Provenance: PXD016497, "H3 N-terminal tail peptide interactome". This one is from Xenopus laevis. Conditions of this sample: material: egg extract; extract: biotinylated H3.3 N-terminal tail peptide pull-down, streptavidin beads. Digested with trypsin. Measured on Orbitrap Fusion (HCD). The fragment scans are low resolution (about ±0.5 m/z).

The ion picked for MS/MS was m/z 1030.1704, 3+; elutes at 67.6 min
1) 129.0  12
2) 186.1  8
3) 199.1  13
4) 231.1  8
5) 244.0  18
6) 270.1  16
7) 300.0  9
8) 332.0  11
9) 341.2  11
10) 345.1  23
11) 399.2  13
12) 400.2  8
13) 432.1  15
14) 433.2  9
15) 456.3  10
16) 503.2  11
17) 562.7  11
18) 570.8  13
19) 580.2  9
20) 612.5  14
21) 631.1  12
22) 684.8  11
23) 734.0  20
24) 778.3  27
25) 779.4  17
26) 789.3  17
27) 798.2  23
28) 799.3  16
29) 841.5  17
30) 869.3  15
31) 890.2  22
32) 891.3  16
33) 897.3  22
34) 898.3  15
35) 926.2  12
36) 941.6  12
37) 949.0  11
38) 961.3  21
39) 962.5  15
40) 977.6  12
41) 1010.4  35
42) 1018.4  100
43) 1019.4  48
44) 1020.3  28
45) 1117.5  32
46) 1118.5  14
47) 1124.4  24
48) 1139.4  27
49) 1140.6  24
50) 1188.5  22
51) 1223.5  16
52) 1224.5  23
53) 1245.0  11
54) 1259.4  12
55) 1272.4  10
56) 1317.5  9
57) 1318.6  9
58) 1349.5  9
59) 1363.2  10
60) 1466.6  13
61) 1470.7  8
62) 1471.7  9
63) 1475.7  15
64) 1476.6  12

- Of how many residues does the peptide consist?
  It contains 31 residues.

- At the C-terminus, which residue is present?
  K = lysine.

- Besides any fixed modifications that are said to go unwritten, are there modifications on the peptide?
  No, none to report.

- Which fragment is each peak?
  345.1 = y3 +PTK, 432.1 = y4 +S, 503.2 = y5 +A, 631.1 = y6 +Q, 789.3 = y8 +SA, 961.3 = y10 +AT, 1018.4 = y11 +G, 1117.5 = y12 +V, 1188.5 = y13 +A, 1317.5 = y14 +E, 1475.7 = y16 +GT, 798.2 = b8, 897.3 = b9 +V, 1010.4 = b10 +L, 1124.4 = b11 +N, 562.7 = b11(2+), 1223.5 = b12 +V, 1466.6 = b14 +NE, 734.0 = b14(2+), 1471.7 = b30(2+), 129.0 = y1-H2O, 300.0 = b3-H2O, 898.3 = b9+i, 962.5 = y10+i, 1019.4 = y11+i, 1118.5 = y12+i, 1318.6 = y14+i, 1476.6 = y16+i

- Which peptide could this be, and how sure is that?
    VSMASHNAVLNVNEFGTEAVGATSAQASPTK (confidence 99%)

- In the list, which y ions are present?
  y3, y4, y5, y6, y8, y10, y11, y12, y13, y14 and y16.

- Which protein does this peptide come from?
  Serine protease inhibitor A6 (serpina6, Q00387), residues 370 to 400.